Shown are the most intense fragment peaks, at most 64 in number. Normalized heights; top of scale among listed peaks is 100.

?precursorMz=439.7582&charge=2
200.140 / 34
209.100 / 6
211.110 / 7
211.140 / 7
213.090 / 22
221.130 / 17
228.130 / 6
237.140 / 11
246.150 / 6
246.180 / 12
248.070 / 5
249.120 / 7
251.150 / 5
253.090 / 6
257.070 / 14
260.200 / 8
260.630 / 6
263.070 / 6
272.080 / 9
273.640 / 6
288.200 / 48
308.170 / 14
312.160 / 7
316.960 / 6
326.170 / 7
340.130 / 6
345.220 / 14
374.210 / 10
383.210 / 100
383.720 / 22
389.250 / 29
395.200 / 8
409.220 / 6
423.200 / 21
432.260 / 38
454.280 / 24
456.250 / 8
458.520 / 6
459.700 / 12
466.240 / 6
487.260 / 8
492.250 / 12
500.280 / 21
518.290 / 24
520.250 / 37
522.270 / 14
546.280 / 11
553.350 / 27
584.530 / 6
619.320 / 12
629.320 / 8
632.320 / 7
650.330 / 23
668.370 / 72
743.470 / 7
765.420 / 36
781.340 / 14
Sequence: LPDVAHVK
ID confidence: 98%
Chemical formula: C40H67N11O11; Calculated monoisotopic mass: 877.5022 Da; Bond coverage: 5 of 7; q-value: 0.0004; Protein's organism: Rattus norvegicus; Measured neutral mass: 877.502 Da; Cleavage: one end was not made by the enzyme; Order not fixed by the main ion series: A5-H6, V7-K8
Interpreted peaks:
b2+ 211.140
y2+ 246.180
b6-H2O++ 308.170
b3+ 326.170
y7-H2O++ 374.210
y7++ 383.210
internal DVAH 423.200
y4+ 454.280
internal PDVAH 520.250
y5+ 553.350
internal PDVAHV 619.320
y6+ 668.370
y7+ 765.420

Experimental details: The biological material was derived from Rattus norvegicus. Protease used: trypsin. Instrument used: Q Exactive HF-X.